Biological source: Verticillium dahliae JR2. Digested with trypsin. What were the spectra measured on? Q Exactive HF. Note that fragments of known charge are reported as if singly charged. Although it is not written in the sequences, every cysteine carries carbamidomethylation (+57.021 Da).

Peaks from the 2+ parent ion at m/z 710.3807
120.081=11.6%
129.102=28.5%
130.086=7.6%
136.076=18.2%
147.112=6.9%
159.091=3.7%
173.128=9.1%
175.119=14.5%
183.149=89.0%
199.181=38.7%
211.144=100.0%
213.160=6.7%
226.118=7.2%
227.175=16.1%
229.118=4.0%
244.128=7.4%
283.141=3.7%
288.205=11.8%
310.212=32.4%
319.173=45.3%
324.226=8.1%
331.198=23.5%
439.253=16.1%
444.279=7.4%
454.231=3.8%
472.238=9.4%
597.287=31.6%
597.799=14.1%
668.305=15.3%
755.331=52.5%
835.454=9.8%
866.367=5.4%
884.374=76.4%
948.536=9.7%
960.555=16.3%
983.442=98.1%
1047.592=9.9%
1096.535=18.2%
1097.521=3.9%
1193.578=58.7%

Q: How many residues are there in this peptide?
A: It has 13 residues.

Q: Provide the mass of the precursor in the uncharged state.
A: The calculation (m/z − 1.00728) × 2 returns 1418.747 Da.

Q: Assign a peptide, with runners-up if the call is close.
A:
- ILPLVESAYDGSR | firm

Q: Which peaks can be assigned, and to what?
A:
* 175.119 = y1
* 319.173 = y3
* 668.305 = y6
* 755.331 = y7
* 884.374 = y8
* 983.442 = y9
* 1096.535 = y10
* 1193.578 = y11
* 227.175 = b2
* 324.226 = b3
* 866.367 = y8-H2O
* 199.181 = a2
* 183.149 = internal LP-CO
* 211.144 = internal LP
* 213.160 = internal LV
* 229.118 = internal VE
* 310.212 = internal PLV
* 439.253 = internal PLVE
* 136.076 = immonium Y